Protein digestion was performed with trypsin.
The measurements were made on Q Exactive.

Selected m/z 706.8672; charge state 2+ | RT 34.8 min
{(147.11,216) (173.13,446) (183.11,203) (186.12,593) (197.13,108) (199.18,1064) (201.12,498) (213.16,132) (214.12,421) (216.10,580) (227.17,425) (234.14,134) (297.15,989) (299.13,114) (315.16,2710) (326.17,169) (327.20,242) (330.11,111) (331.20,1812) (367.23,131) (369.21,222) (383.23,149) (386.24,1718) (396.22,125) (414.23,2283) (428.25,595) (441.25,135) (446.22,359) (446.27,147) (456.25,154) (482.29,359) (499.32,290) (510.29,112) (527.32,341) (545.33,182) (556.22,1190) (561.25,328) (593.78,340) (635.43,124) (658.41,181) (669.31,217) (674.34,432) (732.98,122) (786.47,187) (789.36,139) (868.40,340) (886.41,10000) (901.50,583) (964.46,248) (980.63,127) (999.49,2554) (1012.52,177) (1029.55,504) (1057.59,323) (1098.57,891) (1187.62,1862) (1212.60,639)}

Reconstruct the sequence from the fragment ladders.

The precursor sits at m/z 706.8672 with charge 2+, so the neutral mass is 1411.720 Da.

y ladder, starting at 19.018 for water plus a proton, read from the C-terminus:
y1 147.11: +128.09 = K
y2 234.14: +87.03 = S
y3 331.20: +97.06 = P
y4 446.22: +115.02 = D
y5 561.25: +115.03 = D
y6 674.34: +113.09 = L/I
y7 789.36: +115.02 = D
y8 886.41: +97.05 = P
y9 999.49: +113.08 = L/I
y10 1098.57: +99.08 = V
y11 1212.60: +114.03 = N
Going from the last y ion to the whole peptide (MH+): 200.13 = possibly L/I + S, or T + V

Start at 1.007 (a proton) and follow the b series from the N-terminus:
b2 201.12: +200.11 = possibly L/I + S, or T + V
b3 315.16: +114.04 = N
b4 414.23: +99.07 = V
b5 527.32: +113.09 = L/I

The steps fix (200.11 Da)NVLPDLDDPSK, where a mass stands for residues that they leave open. I and L are not distinguished.

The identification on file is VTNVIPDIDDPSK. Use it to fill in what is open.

200.11 Da is VT, whose residues add up to 200.116.
The peptide's calculated mass is 1411.719 Da.

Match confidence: firm, 99%
Fragment assignments: 147.11 y1 | 173.13 a2 | 183.11 b2-H2O | 186.12 int NV-CO | 201.12 b2 | 213.16 int VI | 214.12 int NV | 216.10 int TN | 234.14 y2 | 297.15 b3-H2O | 315.16 b3 | 326.17 int IPD | 327.20 int NVI | 331.20 y3 | 386.24 a4 | 396.22 b4-H2O | 414.23 b4 | 428.25 int TNVI | 446.22 y4 | 499.32 a5 | 510.29 b5-NH3 | 527.32 b5 | 556.22 int PDIDD | 561.25 y5 | 674.34 y6 | 789.36 y7 | 868.40 y8-H2O | 886.41 y8 | 999.49 y9 | 1098.57 y10 | 1212.60 y11